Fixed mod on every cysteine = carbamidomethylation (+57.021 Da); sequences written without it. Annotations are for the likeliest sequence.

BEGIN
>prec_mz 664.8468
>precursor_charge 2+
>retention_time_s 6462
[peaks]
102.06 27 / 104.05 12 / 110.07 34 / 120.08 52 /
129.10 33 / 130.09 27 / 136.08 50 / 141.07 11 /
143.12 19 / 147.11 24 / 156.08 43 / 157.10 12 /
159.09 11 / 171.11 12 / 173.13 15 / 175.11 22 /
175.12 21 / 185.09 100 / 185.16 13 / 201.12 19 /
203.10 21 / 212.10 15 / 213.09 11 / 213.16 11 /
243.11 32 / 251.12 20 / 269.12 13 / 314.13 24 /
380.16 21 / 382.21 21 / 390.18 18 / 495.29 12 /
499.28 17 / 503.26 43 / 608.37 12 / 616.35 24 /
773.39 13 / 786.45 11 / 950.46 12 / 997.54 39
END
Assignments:
- 156.08: y1
- 243.11: y2
- 390.18: y3
- 503.26: y4
- 616.35: y5
- 786.45: y7
- 997.54: y9
- 499.28: y9^2+
- 203.10: b2
- 185.09: b2-18
- 314.13: b3-18
- 175.11: a2
- 143.12: GL-28 internal
- 171.11: GL internal
- 212.10: PN internal
- 269.12: PNG internal
- 382.21: PNGL internal
- 495.29: PNGLI internal
- 102.06: immonium E
- 110.07: immonium H
- 120.08: immonium F
Likeliest peptide: TTEPNGLILFSH
Assignment confidence: secure, 99%
Mods: none; Molecular formula: C60H93N15O19; Calculated monoisotopic mass: 1327.6772 Da; Bonds covered: 8 of 11; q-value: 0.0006; Source protein: Neurexin-1 (Nrxn1, Q9CS84); Measured neutral mass: 1327.679 Da; Termini: one end was not made by the enzyme

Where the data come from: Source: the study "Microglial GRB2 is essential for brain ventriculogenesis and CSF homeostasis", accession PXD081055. The sample originates from Mus musculus. Experimental condition: material: whole brain; genotype: microglia-specific Grb2 knockout (Cx3cr1-Cre Grb2 fl/fl); health: hydrocephalus. Protease for the digest: trypsin. Instrument and fragmentation method: Q Exactive Plus, HCD.